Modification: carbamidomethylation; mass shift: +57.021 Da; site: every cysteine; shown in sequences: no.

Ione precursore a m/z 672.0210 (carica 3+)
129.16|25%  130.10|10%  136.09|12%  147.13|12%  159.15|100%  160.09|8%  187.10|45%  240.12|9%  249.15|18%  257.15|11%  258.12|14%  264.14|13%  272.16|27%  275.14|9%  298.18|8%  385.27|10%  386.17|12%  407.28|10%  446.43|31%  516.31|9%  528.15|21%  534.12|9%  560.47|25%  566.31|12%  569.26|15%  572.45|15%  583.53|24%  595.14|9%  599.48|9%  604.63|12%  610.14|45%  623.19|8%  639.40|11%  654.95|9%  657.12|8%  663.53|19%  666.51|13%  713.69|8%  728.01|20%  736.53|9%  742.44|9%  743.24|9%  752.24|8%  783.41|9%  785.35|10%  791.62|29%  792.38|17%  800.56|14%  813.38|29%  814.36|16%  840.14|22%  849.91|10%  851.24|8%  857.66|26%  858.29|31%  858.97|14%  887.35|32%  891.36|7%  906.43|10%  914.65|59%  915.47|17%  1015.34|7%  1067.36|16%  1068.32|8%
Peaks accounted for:
  147.13 y1 +K
  275.14 y2 +Q
  516.31 y4 +IQ
  813.38 y7 +PSI
  407.28 y7++
  736.53 y12++
  800.56 y13++ +Q
  534.12 y13+++
  858.29 y14++ +D
  572.45 y14+++
  914.65 y15++ +L
  610.14 y15+++
  187.10 b2 +SV
  257.15 y2-H2O
  258.12 y2-NH3
  385.27 y3-H2O
  386.17 y3-NH3
  159.15 a2
  272.16 a3 or b5++
  814.36 y7 isotope
Rank 1: SVLDQQQQHHPSIIQQK
Assignment confidence: 99%
Error: +1.0 ppm | Matched intensity: 44% | Backbone bonds with an ion: 8 of 16 | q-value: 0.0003 | Source protein: Brahma associated protein 170kD (Bap170, A1Z6M0) | Location: 1334-1350 | Species: Drosophila melanogaster | Observed mass: 2013.041 Da | Order taken from the database: S1-V2, Q6-H10, P11-I13, I14-Q15

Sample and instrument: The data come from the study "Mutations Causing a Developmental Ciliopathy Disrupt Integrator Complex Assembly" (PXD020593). The study covers Drosophila melanogaster and Homo sapiens. The sample: strain: S2. Proteolysis: trypsin. Data acquired on Orbitrap Fusion. Fragment masses are of low resolution, good to about 0.5 m/z.